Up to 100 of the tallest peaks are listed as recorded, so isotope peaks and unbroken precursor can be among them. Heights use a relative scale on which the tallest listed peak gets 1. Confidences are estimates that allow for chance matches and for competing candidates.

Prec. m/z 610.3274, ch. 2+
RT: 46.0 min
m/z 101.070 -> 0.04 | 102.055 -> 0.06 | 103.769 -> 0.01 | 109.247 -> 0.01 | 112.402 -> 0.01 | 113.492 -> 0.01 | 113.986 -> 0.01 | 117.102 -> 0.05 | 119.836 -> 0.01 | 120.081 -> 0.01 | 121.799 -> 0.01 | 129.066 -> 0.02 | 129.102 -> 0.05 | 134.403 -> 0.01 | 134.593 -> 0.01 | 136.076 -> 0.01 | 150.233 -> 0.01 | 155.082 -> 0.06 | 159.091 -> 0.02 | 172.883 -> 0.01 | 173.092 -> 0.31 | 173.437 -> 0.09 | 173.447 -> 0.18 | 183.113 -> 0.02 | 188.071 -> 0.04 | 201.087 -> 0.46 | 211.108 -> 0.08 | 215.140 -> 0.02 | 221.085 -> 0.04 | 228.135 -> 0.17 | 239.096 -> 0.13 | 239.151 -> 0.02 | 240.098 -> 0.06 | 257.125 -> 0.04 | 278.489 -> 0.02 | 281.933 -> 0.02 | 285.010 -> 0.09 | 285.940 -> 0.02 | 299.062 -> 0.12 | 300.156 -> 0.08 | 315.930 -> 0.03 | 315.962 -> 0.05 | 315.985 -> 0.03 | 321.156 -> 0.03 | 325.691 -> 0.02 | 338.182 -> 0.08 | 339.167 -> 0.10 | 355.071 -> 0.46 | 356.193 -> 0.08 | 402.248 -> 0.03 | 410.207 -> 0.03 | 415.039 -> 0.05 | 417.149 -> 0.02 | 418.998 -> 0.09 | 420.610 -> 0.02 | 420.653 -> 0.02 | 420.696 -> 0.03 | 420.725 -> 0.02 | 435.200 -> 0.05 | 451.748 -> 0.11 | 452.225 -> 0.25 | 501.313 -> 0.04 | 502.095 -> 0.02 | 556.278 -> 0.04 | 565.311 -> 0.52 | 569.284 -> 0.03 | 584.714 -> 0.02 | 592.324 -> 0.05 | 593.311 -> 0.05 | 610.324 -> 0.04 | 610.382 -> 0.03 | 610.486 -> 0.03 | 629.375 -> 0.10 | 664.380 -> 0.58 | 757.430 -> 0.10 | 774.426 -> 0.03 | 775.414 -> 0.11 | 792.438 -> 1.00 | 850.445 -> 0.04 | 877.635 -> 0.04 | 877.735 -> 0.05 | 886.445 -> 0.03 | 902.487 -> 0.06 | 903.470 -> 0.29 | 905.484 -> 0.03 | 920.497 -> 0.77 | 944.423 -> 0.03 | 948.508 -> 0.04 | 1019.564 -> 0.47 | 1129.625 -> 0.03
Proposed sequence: AEVQQVLNRY (secure)
PTMs: none; Theoretical neutral mass: 1218.6357 Da; Explained intensity: 63%; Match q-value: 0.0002; Observed mass: 1218.640 Da
Peak identities: Imm-Q 101.070 | Imm-E 102.055 | Imm-Y 136.076 | a2+ 173.092 | b2+ 201.087 | int(VQ) 228.135 | int(QQ) 257.125 | b3+ 300.156 | y2-NH3+ 321.156 | y2+ 338.182 | int(VQQ) 356.193 | b4-H2O+ 410.207 | y3-NH3+ 435.200 | y3+ 452.225 | b5+ 556.278 | y4+ 565.311 | parent++ 610.324 | y5+ 664.380 | y6-NH3+ 775.414 | y6+ 792.438 | y7-NH3+ 903.470 | y7+ 920.497 | y8+ 1019.564

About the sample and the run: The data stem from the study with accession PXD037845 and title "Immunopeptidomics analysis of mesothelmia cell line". Sample organism: Homo sapiens. No protease step here; the peptides were measured undigested. Source instrument: Orbitrap Fusion.